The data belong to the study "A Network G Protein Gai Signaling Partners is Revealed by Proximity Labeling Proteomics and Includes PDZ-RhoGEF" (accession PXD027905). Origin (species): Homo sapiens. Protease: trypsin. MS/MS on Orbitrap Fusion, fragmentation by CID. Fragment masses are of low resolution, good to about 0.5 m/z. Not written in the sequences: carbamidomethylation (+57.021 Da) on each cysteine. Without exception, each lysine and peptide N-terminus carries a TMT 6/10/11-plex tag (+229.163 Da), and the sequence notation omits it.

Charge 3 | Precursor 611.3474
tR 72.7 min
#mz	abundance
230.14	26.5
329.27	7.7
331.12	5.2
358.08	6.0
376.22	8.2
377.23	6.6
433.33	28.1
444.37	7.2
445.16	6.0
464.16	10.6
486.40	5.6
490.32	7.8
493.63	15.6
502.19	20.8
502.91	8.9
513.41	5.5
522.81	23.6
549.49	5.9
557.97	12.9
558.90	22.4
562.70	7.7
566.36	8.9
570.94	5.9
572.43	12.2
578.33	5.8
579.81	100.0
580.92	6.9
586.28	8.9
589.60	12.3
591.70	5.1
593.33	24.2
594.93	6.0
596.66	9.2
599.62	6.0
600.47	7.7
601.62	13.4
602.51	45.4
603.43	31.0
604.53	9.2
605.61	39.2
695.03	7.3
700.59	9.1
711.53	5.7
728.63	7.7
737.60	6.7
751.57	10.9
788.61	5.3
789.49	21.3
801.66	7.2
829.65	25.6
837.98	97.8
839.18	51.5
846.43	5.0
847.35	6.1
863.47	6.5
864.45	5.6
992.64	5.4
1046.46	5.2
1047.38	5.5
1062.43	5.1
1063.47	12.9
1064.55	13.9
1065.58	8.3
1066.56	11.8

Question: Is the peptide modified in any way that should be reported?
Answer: No modification to report.

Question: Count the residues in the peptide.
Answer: It contains 11 residues.

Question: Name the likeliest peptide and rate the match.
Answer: TLQQEREDLNK, 99%

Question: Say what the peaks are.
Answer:
y1: 376.22
y2: 490.32
y6^2+: 502.19
y9^2+: 695.03
y10^2+: 751.57
b1: 331.12
b2: 444.37
b3: 572.43
b4: 700.59
b5: 829.65
b6^2+ or y6-H2O^2+: 493.63
b7^2+ or y7-H2O^2+: 557.97
parent-H2O^3+: 605.61

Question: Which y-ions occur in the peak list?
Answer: y1, y2, y6, y9 and y10.